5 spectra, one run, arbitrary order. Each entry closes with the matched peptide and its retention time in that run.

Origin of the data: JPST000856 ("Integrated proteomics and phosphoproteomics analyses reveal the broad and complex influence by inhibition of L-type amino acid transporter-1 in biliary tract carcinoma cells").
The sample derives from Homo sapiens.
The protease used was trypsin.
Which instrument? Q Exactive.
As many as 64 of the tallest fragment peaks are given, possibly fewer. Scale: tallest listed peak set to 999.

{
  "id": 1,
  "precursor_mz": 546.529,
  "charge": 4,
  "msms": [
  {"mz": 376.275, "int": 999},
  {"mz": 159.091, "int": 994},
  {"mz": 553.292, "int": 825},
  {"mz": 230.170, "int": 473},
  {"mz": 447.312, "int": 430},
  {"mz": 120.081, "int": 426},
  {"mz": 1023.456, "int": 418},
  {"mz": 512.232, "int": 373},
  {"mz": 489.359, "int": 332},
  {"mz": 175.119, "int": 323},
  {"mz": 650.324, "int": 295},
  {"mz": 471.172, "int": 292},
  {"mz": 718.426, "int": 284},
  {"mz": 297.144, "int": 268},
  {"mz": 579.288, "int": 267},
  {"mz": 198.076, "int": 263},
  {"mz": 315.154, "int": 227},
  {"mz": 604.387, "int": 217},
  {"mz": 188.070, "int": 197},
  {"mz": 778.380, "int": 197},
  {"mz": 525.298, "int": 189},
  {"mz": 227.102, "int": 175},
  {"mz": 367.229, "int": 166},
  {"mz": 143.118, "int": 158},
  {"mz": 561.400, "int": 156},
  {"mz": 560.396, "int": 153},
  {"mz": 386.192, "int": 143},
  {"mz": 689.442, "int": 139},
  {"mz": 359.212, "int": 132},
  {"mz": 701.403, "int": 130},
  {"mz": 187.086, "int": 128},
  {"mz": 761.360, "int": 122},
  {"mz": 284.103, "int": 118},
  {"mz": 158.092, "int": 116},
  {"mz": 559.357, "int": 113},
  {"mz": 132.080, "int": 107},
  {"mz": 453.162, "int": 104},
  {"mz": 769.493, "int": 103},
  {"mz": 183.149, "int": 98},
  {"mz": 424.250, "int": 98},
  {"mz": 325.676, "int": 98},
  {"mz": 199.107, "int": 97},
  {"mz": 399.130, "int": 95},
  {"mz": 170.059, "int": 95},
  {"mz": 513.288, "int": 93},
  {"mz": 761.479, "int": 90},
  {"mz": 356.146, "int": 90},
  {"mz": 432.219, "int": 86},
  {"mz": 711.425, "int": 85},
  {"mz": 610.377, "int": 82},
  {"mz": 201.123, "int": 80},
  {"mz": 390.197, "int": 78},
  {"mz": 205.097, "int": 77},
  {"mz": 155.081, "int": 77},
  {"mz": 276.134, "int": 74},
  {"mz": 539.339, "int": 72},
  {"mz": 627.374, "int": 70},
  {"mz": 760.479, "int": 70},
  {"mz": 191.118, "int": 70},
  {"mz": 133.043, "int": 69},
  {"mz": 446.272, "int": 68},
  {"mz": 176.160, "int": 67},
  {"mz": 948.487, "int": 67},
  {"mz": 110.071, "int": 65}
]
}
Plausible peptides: {"[TMT6plex]-HGEPEEDIVGLQAFQER": "99%"}
Assignments: immonium H 110.071, immonium F 120.081, y1-NH3 158.092, y1 175.119, tag ion 230.170, b4^2+ 325.676, int. EPE 356.146, b1 367.229, b5^2+ 390.197, b2 424.250, y3 432.219, int. PEED 471.172, b7^2+ 512.232, a3 525.298, b3 553.292, y4 579.288, y5 650.324, y6-NH3 761.360, y6 778.380, y8 948.487, b7 1023.456
Elution time: 95.7 minutes

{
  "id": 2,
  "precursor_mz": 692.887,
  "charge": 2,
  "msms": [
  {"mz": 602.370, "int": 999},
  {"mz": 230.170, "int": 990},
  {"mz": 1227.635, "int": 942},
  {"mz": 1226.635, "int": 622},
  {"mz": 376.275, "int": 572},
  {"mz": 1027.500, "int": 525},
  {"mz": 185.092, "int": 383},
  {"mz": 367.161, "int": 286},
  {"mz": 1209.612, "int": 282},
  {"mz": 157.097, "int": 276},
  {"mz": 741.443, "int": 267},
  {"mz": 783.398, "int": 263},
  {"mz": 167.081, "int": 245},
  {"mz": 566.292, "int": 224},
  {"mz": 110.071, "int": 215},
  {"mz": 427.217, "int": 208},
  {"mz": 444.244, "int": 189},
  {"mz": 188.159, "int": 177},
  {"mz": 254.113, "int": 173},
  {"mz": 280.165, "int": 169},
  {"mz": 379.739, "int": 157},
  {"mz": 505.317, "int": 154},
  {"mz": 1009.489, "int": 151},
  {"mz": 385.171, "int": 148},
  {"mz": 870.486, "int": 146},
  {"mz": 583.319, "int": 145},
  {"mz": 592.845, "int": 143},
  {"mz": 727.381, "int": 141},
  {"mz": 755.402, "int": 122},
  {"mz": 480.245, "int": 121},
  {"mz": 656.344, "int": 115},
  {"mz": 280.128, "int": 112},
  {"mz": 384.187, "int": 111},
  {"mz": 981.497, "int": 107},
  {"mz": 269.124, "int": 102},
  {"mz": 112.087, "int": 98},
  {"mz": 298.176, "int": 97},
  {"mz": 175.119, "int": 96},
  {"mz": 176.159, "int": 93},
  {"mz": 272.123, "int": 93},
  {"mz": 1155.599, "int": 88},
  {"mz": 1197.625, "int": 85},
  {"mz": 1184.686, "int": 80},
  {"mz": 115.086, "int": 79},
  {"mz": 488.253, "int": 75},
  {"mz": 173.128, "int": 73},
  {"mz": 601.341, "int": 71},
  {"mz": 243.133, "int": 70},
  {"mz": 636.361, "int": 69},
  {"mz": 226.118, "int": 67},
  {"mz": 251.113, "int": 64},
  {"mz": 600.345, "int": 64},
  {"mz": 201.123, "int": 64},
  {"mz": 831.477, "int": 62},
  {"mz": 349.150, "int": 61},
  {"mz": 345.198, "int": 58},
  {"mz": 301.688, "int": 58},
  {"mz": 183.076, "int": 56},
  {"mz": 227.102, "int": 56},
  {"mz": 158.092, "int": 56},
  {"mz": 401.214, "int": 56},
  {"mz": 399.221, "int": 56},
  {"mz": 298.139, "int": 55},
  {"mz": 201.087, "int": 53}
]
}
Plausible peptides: {"[Acetyl]-ASPSLERPEK[TMT6plex]": "99%"}
Assignments: immonium R-NH3 112.087, b2-H2O 183.076, b2 201.087, tag ion 230.170, int. SPS-H2O 254.113, int. SPS 272.123, b3-H2O 280.128, int. PSL-H2O 280.165, b3 298.139, int. PSL 298.176, b4-H2O 367.161, y1 376.275, b4 385.171, int. PSLE 427.217, b5-H2O 480.245, y2 505.317, int. PSLER 583.319, y8^2+ 592.845, y3 602.370, y9^2+ 636.361, y4-NH3 741.443, a7 755.402, b7 783.398, y5-NH3 870.486, a9 981.497, b9 1009.489, y8 1184.686
Elution time: 59.1 minutes

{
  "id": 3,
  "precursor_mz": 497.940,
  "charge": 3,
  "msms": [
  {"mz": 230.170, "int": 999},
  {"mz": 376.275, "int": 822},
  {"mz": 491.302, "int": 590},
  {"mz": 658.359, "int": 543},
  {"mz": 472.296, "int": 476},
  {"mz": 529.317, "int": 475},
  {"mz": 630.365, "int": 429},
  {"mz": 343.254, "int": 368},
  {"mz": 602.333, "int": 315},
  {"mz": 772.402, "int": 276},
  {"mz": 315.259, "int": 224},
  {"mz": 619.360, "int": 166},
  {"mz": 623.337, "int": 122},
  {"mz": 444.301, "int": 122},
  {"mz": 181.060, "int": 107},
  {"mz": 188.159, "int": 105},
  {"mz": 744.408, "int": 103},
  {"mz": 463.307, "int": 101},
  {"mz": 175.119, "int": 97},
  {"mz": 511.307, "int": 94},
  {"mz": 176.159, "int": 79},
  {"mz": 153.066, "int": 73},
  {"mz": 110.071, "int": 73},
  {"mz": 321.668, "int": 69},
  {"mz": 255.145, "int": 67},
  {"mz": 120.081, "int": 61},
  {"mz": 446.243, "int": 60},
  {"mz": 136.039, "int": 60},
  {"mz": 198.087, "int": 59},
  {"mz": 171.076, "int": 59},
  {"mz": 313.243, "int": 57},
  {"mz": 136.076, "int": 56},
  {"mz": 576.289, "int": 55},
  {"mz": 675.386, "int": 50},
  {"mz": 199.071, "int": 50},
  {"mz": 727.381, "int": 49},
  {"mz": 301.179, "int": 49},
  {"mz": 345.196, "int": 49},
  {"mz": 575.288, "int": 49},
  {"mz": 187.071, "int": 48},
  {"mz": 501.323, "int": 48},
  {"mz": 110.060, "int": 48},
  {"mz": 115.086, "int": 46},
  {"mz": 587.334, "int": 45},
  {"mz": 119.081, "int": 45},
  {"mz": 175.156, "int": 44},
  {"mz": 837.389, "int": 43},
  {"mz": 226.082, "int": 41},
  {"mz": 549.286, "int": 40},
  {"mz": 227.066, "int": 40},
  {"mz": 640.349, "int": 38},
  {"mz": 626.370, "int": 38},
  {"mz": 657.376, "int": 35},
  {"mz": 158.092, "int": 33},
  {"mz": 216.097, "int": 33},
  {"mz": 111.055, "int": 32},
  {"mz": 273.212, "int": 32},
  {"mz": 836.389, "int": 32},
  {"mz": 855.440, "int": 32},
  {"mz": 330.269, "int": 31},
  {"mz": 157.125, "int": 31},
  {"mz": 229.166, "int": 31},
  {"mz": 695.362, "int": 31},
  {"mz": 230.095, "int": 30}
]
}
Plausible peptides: {"[TMT6plex]-LEGENTQDK[TMT6plex]": "99%"}
Assignments: int. EG 187.071, int. NT-H2O 198.087, int. NT 216.097, tag ion 230.170, y3-H2O^2+ 301.179, a1 315.259, b1 343.254, y1 376.275, a2 444.301, b2 472.296, y2 491.302, a3 501.323, b3-H2O 511.307, b3 529.317, y8^2+ 575.288, y3-NH3 602.333, y3 619.360, a4 630.365, b4-H2O 640.349, b4 658.359, a5 744.408, b5 772.402, b6-H2O 855.440
Elution time: 55.9 minutes

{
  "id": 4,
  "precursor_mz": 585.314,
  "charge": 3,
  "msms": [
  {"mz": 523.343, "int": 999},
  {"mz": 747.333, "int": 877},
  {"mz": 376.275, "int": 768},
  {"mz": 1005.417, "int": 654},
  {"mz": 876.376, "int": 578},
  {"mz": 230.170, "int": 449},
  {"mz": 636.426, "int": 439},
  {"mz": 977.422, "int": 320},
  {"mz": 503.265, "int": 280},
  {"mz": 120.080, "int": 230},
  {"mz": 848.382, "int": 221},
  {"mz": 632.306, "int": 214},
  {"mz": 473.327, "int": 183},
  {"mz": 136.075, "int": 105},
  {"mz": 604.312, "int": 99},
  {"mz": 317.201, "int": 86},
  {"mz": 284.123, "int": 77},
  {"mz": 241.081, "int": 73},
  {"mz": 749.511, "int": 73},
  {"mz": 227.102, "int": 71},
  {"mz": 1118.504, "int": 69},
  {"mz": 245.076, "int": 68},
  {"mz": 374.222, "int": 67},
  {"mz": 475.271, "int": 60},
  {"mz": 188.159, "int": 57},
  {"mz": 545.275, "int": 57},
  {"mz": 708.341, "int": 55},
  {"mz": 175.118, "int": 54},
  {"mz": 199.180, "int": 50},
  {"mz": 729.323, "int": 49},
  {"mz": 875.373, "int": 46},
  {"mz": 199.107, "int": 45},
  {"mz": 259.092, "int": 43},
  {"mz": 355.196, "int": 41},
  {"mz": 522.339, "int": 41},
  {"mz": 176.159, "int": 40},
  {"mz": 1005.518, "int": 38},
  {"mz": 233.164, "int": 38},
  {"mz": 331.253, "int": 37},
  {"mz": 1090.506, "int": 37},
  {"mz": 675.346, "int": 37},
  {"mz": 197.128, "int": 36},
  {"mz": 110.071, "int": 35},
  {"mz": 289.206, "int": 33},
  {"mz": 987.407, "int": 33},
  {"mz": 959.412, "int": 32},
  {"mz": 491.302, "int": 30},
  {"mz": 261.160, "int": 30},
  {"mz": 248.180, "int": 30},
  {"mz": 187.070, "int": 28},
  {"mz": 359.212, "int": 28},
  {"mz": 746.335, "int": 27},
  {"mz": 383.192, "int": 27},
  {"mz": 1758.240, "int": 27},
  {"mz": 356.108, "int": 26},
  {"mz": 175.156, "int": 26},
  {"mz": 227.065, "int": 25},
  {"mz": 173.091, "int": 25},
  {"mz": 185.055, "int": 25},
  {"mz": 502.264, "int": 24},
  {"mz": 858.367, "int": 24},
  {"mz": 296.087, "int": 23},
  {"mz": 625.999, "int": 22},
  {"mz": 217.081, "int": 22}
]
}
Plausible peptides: {"[TMT6plex]-SGEEDEEILFK[TMT6plex]": "99%"}
Assignments: immonium F 120.080, int. GE 187.070, int. ED-CO 217.081, int. ED-H2O 227.065, tag ion 230.170, int. LF-CO 233.164, int. EE-H2O 241.081, int. ED 245.076, int. EE 259.092, int. LF 261.160, a1 289.206, b1 317.201, b2 374.222, y1 376.275, a3 475.271, b3 503.265, y2 523.343, a4 604.312, b4 632.306, y3 636.426, b5-H2O 729.323, b5 747.333, y4 749.511, a6 848.382, b6-H2O 858.367, b6 876.376, a7 977.422, b7-H2O 987.407, b7 1005.417, a8 1090.506, b8 1118.504
Elution time: 99.0 minutes

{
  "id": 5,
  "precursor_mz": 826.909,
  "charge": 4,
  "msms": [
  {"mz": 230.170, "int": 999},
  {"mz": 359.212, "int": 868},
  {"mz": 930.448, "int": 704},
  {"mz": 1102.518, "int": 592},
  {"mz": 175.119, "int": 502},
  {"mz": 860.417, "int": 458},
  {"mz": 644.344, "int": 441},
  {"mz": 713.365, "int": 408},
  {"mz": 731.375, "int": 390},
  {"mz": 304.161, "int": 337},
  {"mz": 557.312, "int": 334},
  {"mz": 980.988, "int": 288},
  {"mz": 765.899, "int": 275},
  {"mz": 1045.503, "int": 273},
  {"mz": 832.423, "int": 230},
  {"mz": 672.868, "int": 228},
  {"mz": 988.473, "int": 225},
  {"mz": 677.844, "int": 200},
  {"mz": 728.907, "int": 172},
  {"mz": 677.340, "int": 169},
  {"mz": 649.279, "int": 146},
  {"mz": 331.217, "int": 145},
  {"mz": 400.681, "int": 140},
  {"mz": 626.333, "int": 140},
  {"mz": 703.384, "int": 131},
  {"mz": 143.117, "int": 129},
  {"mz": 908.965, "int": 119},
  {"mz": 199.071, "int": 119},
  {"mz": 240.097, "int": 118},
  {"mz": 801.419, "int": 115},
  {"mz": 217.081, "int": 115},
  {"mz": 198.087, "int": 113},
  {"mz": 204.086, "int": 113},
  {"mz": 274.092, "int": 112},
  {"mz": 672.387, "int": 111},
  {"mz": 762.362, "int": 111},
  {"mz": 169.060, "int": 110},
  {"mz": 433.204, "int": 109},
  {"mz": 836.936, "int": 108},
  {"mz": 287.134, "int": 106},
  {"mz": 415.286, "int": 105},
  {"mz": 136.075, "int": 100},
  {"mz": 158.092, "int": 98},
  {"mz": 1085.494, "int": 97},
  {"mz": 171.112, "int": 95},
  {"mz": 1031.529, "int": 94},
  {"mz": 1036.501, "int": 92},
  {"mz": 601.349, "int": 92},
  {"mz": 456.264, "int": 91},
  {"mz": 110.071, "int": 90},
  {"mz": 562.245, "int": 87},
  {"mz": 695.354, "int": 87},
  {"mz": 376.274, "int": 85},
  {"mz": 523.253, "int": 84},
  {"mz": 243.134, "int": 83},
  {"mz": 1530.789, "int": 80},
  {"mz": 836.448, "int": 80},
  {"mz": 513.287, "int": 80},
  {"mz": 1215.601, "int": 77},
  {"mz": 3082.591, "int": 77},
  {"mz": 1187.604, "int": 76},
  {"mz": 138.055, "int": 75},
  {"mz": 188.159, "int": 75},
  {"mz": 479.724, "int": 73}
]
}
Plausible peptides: {"[TMT6plex]-EPTSSEQGGLEGSGSAAGEGK[TMT6plex]PALSEEER": "99%"}
Assignments: int. GL-CO 143.117, y1-NH3 158.092, int. GL 171.112, y1 175.119, int. SE-H2O 199.071, int. SE 217.081, tag ion 230.170, int. LE 243.134, y2-NH3 287.134, y2 304.161, a1 331.217, b1 359.212, int. GK[TMT6plex] 415.286, y3 433.204, b2 456.264, b3 557.312, y4 562.245, int. GEGK[TMT6plex] 601.349, b4-H2O 626.333, b4 644.344, y5 649.279, y10^2+ 672.868, a5 703.384, b5-H2O 713.365, b5 731.375, y6 762.362, y12^2+ 765.899, y13^2+ 801.419, a6 832.423, y14^2+ 836.936, b6 860.417, y16^2+ 908.965, y8 930.448, y18^2+ 980.988, b7 988.473, y19-H2O^2+ 1036.501, b8 1045.503, b9-NH3 1085.494, b9 1102.518, a10 1187.604, b10 1215.601, y12 1530.789
Elution time: 74.2 minutes